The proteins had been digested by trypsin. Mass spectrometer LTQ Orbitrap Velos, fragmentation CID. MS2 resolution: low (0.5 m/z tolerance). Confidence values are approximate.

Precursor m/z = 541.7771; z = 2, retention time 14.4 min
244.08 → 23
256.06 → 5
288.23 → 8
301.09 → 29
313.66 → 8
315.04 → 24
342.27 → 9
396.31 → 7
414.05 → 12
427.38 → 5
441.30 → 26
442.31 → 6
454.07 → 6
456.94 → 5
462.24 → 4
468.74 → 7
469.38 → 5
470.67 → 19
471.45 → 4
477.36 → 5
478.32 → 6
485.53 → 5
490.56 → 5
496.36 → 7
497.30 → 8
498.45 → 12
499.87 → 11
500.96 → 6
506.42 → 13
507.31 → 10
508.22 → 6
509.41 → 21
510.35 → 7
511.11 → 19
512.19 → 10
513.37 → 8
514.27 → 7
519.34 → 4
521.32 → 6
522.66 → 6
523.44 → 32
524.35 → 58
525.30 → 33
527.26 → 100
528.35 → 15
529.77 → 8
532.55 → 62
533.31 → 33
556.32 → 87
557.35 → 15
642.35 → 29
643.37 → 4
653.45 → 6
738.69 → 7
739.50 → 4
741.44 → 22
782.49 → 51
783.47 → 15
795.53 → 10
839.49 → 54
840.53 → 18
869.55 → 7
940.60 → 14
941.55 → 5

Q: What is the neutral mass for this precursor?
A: 1081.540 Da, i.e. (m/z − 1.00728) × 2.

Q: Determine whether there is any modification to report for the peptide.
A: Negative.

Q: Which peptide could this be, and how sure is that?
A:
1. AAAKVDPEGPQ, very strong, 99%

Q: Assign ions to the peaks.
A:
ion	m/z
y2 +PQ	244.08
y3 +G	301.09
y5 +PE	527.26
y6 +D	642.35
y7 +V	741.44
y8 +K	869.55
y9 +A	940.60
y10++ +A	506.42
b4	342.27
b5 +V	441.30
b6 +D	556.32
b7 +P	653.45
b8 +E	782.49
b9 +G	839.49
parent-H2O++	532.55
b5 isotope	442.31
y5 isotope	528.35
b6 isotope	557.35
y6 isotope	643.37
b8 isotope	783.47
b9 isotope	840.53
y9 isotope	941.55

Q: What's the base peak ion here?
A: The ion at m/z 527.26 is y5, corresponding to the last 5 residues (PEGPQ), charge 1+.

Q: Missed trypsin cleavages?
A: Yes, 1: after K4.

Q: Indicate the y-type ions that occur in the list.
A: y2, y3, y5, y6, y7, y8, y9 and y10.

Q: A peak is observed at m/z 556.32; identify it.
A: It is b6 at m/z 556.32: the first 6 residues (AAAKVD), charge 1+.